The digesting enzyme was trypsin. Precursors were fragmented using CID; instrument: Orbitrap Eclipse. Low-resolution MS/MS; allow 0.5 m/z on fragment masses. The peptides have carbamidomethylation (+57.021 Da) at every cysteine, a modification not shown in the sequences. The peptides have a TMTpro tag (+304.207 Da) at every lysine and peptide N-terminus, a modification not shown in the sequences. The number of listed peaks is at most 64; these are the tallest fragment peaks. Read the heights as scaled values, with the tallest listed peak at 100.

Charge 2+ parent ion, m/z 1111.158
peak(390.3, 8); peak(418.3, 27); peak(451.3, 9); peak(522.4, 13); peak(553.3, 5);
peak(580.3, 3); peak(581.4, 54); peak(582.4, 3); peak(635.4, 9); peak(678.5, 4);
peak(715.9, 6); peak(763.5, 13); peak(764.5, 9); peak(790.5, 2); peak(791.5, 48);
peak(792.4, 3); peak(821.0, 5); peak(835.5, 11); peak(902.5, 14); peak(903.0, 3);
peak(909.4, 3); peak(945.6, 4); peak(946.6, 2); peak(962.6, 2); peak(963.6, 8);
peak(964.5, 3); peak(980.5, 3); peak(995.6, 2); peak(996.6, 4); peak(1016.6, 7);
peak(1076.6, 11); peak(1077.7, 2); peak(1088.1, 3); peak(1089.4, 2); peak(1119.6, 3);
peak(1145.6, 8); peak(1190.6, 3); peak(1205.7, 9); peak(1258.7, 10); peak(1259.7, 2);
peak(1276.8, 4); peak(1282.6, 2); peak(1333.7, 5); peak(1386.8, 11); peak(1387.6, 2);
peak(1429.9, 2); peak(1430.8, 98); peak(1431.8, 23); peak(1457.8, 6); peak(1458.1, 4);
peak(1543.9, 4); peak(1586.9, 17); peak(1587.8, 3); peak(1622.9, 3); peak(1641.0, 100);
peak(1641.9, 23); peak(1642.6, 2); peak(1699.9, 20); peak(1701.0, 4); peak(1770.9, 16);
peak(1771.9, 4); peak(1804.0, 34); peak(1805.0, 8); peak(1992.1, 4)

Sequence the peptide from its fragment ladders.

Precursor (2+) at m/z 1111.158: neutral mass 2220.301 Da.

From the C-terminus, the y series, with water plus one proton (19.018) as its origin:
y1 451.3: +432.3 = K(+304.21)
y2 522.4: +71.1 = A
y3 635.4: +113.0 = L/I
y4 764.5: +129.1 = E
y5 835.5: +71.0 = A
y6 963.6: +128.1 = Q
y7 1076.6: +113.0 = L/I
y8 1205.7: +129.1 = E
y9 1276.8: +71.1 = A
y10 1333.7: +56.9 = G
y11 1430.8: +97.1 = P
y12 1543.9: +113.1 = L/I
y13 1641.0: +97.1 = P
y14 1804.0: +163.0 = Y
Remaining mass between the last y ion and MH+: 417.3 = L/I with the terminal +304.21

Reading from the N-terminal end, the b series starts at a proton (1.007):
b1 418.3: +417.3 = L/I with the terminal +304.21
b2 581.4: +163.1 = Y
b3 678.5: +97.1 = P
b4 791.5: +113.0 = L/I
b? 1016.6: +225.1 = a gap that could be P + Q
b? 1145.6: +129.0 = E
b? 1258.7: +113.1 = L/I
b? 1386.8: +128.1 = Q
b? 1457.8: +71.0 = A
b? 1586.9: +129.1 = E
b? 1699.9: +113.0 = L/I
b? 1770.9: +71.0 = A
MH+ less water exceeds the last b ion by 432.4, corresponding to K(+304.21)

Spectrum assigned to LYPLPGAELQAEIAK (calc. 2220.302 Da). These steps cannot tell L from I.

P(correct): 99%
Labelled peaks:
  451.3 y1
  522.4 y2
  635.4 y3
  764.5 y4
  835.5 y5
  963.6 y6
  1076.6 y7
  1205.7 y8
  1276.8 y9
  1333.7 y10
  1430.8 y11
  715.9 y11(2+)
  1543.9 y12
  1641.0 y13
  821.0 y13(2+)
  1804.0 y14
  902.5 y14(2+)
  418.3 b1
  581.4 b2
  678.5 b3
  791.5 b4
  1016.6 b7
  1145.6 b8
  1258.7 b9
  1386.8 b10
  1457.8 b11
  1586.9 b12
  1699.9 b13
  1770.9 b14
  1622.9 y13-H2O
  390.3 a1
  553.3 a2
  763.5 a4
  1429.9 a11
  582.4 b2 13C
  792.4 b4 13C
  964.5 y6 13C
  1077.7 y7 13C
  1387.6 b10 13C
  1431.8 y11 13C
  1587.8 b12 13C
  1641.9 y13 13C
  1701.0 b13 13C
  1771.9 b14 13C
  1805.0 y14 13C